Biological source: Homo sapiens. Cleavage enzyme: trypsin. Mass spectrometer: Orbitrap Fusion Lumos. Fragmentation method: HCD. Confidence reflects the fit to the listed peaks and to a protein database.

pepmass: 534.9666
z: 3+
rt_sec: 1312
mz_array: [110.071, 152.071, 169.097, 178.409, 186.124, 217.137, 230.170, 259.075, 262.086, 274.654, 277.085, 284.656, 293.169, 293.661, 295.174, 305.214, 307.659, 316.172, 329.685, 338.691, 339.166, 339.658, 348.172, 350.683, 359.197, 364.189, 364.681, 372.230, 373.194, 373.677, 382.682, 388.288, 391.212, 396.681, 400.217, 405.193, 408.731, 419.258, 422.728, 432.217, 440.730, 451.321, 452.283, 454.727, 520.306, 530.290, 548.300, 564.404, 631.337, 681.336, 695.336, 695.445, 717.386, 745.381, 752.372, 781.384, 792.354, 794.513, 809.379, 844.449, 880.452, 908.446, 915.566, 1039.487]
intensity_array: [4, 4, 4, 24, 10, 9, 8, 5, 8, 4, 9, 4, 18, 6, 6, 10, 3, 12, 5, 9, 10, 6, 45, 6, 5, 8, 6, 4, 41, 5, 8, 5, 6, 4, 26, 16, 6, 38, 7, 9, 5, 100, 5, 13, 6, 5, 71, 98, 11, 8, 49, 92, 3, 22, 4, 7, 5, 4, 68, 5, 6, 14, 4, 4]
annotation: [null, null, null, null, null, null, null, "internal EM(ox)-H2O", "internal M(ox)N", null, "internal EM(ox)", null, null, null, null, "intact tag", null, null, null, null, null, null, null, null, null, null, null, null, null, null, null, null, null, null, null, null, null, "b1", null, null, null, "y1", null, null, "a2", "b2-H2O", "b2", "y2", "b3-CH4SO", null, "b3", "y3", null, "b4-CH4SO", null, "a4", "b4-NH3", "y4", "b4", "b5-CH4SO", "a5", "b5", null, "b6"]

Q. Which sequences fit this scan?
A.
1) (tmtpro)-NEM(ox)NVMLK(tmtpro) 99%

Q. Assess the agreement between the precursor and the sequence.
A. Error +0.8 ppm vs. calculated m/z 534.9662.

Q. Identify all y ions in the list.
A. y1, y2, y3 and y4.